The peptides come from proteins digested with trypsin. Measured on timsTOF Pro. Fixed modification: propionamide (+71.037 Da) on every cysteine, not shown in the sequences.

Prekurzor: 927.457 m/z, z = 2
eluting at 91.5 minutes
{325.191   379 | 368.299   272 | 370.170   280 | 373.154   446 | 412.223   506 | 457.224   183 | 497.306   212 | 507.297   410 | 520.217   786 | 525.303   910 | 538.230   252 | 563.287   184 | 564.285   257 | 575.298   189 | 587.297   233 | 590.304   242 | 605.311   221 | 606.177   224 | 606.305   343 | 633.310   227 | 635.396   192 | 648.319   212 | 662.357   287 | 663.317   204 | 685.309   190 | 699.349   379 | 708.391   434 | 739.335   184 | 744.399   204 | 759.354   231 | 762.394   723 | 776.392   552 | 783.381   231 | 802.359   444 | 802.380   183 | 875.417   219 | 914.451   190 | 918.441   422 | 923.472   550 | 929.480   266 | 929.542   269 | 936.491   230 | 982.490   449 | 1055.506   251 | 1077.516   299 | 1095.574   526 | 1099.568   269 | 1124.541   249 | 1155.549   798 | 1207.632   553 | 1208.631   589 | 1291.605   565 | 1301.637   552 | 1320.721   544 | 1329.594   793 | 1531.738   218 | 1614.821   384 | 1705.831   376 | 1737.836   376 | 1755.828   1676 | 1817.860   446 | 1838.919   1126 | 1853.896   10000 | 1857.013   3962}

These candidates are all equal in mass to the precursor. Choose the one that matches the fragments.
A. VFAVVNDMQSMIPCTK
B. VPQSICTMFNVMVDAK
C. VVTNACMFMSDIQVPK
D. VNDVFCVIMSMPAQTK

Answer: B (VPQSICTMFNVMVDAK). For the b and y ions, the match counts are 0 for A, 11 for B, 1 for C and 1 for D.

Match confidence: confident, 99%
Fragment ions: 1853.896 = precursor | 525.303 = b5 | 1155.549 = y10 | 1329.594 = y11 | 1291.605 = b11 | 776.392 = y7 | 923.472 = y8 | 412.223 = b4 | 918.441 = precursor-H2O^2+ | 507.297 = b5-H2O | 325.191 = b3 | 699.349 = b6 | 662.357 = y6 | 783.381 = b7-NH3 | 497.306 = a5 | 563.287 = y5